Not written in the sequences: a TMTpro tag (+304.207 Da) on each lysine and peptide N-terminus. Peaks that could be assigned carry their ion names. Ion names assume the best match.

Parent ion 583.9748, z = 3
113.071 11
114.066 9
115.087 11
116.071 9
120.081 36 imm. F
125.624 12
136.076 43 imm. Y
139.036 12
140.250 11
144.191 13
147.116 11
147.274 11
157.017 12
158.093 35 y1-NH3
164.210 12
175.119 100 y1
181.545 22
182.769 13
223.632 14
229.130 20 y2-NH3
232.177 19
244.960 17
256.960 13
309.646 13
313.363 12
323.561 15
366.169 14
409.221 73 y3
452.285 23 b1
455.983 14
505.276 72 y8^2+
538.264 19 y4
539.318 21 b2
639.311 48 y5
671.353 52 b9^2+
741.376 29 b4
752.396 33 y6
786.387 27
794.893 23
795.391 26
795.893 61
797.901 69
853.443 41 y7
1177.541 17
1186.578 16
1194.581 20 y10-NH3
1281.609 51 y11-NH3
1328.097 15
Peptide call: FSSDRTITEYAR
Posterior probability: 0.99
Runners-up: nothing close
PTMs: only the fixed ones; Molecular formula: C70[13C]7H121N19[15N]2O25; Calculated monoisotopic mass: 1748.9018 Da; Error: +0.4 ppm; Bonds covered: 9 of 11; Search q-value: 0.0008; From protein: Glycogen phosphorylase, brain form (Pygb, Q8CI94); Residues: 812-823; Protein's organism: Mus musculus; Precursor neutral mass: 1748.903 Da; Order taken from the database: S3-D4, Y10-A11

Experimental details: The sample was sourced from Mus musculus. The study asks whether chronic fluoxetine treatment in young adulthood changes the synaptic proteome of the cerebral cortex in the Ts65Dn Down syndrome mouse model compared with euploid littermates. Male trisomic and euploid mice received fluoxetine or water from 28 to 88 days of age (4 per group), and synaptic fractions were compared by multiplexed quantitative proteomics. Sample conditions: strain: Ts65Dn x B6C3F1 offspring; material: cerebral cortex synaptic fraction; extract: Triton-insoluble synaptic fraction. Proteins were digested with trypsin. The instrument in this experiment was Orbitrap Fusion.